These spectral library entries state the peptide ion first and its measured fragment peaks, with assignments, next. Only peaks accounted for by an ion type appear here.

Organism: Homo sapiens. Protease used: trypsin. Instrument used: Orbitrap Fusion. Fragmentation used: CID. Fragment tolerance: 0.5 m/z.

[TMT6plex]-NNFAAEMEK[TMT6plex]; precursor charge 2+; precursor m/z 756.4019
344.2: 8 b1 / 376.3: 23 y1 / 430.3: 7 a2 /
458.3: 15 b2 / 505.4: 11 y2 / 577.4: 15 a3 /
585.1: 7 y8++ / 587.4: 9 b3-H2O / 588.5: 12 b3-NH3 /
605.4: 18 b3 / 636.6: 39 y3 / 648.3: 6 a4 /
676.3: 23 b4 / 677.4: 7 b4 13C / 747.6: 100 precursor-H2O++ /
765.5: 14 y4 / 836.3: 28 y5 / 876.3: 30 b6 /
877.5: 6 b6 13C / 907.3: 26 y6 / 1054.6: 21 y7
Conf.: firm, 99%

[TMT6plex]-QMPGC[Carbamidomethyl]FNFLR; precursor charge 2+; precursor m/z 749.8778
358.3: 66 b1 / 359.2: 7 b1 13C / 489.3: 52 b2 /
490.2: 9 b2 13C / 571.4: 8 y9++ / 643.3: 8 b4 /
679.4: 7 y5-NH3 / 741.2: 67 precursor-H2O++ / 803.2: 16 b5 /
913.1: 7 y7 / 950.2: 7 b6 / 993.2: 7 y8-NH3 /
1010.2: 100 y8 / 1011.1: 25 y8 13C / 1141.3: 46 y9 /
1142.3: 17 y9 13C / 1211.2: 12 b8 / 1324.4: 15 b9 /
1325.3: 7 b9 13C
Conf.: firm, 99%

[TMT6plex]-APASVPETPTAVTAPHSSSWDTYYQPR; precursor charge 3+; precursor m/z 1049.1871
556.3: 18 b4 / 637.3: 17 b5-H2O / 655.3: 93 b5 /
656.4: 31 b5 13C / 726.3: 8 y5 / 753.0: 8 b14-H2O++ /
763.9: 11 y12++ / 812.6: 61 y13++ / 827.3: 31 y6 /
828.3: 12 y6 13C / 847.8: 13 y14++ / 881.3: 20 b7 /
898.2: 12 y15++ / 922.4: 16 b17++ / 942.3: 17 y7 /
947.9: 12 y16++ / 956.9: 11 b18-H2O++ / 965.9: 10 b18++ /
982.3: 51 b8 / 1082.9: 16 y19++ / 1128.3: 10 y8 /
1160.4: 28 b21++ / 1215.2: 13 y9 / 1246.3: 49 y22++ /
1302.4: 22 y10 / 1303.4: 18 y10 13C / 1350.6: 13 b12 /
1389.5: 24 y11 / 1451.7: 9 b13 / 1452.8: 8 b13 13C /
1522.8: 37 b14 / 1523.8: 29 b14 13C / 1623.8: 81 y13 /
1624.8: 100 y13 13C / 1795.6: 13 y15 / 1796.7: 17 y15 13C
Conf.: firm, 99%